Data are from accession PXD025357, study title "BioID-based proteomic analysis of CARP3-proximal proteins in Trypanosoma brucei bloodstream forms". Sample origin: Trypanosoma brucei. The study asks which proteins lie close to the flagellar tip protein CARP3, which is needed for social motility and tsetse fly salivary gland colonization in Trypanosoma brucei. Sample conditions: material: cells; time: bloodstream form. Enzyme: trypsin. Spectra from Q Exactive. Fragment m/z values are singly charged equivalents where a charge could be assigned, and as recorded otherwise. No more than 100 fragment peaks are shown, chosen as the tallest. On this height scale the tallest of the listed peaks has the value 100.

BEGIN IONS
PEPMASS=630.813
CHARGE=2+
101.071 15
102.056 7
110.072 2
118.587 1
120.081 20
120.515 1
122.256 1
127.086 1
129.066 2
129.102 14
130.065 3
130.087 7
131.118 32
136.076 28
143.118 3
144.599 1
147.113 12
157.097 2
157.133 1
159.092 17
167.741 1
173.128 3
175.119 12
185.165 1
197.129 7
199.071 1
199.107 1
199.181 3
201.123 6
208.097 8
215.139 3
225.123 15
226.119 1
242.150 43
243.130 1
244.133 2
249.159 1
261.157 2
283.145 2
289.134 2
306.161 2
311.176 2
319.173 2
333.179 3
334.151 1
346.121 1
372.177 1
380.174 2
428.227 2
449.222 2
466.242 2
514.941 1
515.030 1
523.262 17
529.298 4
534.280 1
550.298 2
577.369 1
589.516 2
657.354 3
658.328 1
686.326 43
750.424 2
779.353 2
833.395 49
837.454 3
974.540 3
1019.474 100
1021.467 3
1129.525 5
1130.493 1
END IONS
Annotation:
175.119	y1
319.173	y3
466.242	y4
523.262	y5
686.326	y6
833.395	y7
1019.474	y8
242.150	b2
428.227	b3
1129.525	y9-H2O
225.123	b2-NH3
101.071	Q immonium
120.081	F immonium
136.076	Y immonium
159.092	W immonium
Match: LQWFYGFGSR
Estimated confidence: secure
Calculated monoisotopic mass: 1259.6087 Da | Share of listed intensity explained: 67% | Backbone bonds with an ion: 7 of 9 | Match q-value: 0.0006 | Order not fixed by the main ion series: L1-Q2, G8-S9